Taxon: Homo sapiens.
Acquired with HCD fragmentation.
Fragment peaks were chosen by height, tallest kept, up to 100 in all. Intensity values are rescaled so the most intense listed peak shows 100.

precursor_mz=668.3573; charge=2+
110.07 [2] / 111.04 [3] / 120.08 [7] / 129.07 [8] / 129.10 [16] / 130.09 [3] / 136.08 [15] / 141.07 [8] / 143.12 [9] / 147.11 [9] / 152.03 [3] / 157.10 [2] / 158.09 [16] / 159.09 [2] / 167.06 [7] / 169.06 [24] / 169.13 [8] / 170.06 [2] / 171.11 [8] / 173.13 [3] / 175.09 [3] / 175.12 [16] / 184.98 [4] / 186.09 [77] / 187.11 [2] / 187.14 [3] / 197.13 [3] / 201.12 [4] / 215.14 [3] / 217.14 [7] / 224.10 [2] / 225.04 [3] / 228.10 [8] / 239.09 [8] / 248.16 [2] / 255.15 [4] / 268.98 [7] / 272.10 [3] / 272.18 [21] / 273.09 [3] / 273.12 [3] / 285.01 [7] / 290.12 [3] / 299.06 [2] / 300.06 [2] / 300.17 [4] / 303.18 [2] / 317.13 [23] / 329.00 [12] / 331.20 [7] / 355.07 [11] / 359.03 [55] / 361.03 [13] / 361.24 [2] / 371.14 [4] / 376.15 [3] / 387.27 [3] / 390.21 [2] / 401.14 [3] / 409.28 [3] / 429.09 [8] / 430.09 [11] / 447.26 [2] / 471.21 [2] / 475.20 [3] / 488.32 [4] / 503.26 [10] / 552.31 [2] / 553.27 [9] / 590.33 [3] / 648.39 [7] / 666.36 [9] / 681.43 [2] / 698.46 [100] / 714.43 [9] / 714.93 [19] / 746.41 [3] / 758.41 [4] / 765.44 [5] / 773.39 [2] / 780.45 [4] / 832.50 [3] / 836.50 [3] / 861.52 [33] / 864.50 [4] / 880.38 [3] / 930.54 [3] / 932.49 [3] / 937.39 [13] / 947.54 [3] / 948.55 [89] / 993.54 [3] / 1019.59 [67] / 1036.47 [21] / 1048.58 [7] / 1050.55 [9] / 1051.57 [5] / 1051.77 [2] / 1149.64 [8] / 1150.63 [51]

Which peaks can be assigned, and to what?
175.12: y1 +R
387.27: y3 +LV
488.32: y4 +T
698.46: y6 +PL
861.52: y7 +Y
948.55: y8 +S
1019.59: y9 +A
1150.63: y10 +M
186.09: b2 +GQ
317.13: b3 +M
681.43: y6-NH3
930.54: y8-H2O
169.06: b2-NH3
371.14: b4-NH3
158.09: a2
187.14: int. LT-CO
197.13: int. LT-H2O
215.14: int. LT
272.10: int. MAS-H2O
290.12: int. MAS
136.08: imm(Y)

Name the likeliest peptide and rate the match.
GQMASYPLTLVR
Match probability: 0.99